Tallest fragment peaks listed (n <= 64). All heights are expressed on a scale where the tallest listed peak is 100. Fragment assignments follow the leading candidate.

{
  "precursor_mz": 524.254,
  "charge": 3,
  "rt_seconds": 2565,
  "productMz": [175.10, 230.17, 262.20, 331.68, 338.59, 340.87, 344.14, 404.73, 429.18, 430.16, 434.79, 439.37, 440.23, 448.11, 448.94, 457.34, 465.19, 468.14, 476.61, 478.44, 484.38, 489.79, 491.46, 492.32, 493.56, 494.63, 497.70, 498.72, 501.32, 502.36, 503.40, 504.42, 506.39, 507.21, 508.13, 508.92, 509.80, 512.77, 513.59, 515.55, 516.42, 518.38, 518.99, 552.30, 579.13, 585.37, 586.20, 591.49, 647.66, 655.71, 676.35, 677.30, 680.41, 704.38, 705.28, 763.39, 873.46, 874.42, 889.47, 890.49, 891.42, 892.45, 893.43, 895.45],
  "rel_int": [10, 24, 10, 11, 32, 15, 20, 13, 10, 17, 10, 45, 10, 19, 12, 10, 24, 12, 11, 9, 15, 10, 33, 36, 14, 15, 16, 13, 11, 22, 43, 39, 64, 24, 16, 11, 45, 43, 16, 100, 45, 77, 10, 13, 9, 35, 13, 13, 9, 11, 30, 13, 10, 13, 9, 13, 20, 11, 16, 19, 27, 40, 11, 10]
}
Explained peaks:
175.10  y1
262.20  y2
338.59  y6²⁺
340.87  b4²⁺
404.73  b5²⁺
439.37  b6-H2O²⁺
468.14  b2
518.38  p-H2O³⁺
552.30  y10²⁺
579.13  y5
676.35  y6
677.30  y6 13C
680.41  b4
763.39  y7
891.42  y8
895.45  b6
Peptide call: [+229.1629]-HTPDQSPGMESR
Confidence: 99%
Modified residues: a TMT 6/10/11-plex tag on the N-terminus
Elemental formula: C61[13C]4H104N19[15N]O23S
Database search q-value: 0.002
Taxon: Homo sapiens
Measured neutral mass: 1569.740 Da
Order not fixed by the main ion series: H1-T2, P3-D4, G8-E10

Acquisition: Sample from Homo sapiens. Proteins were cut into peptides with trypsin. Run on Orbitrap Fusion, fragmented with CID. Fragment masses are of low resolution, good to about 0.5 m/z.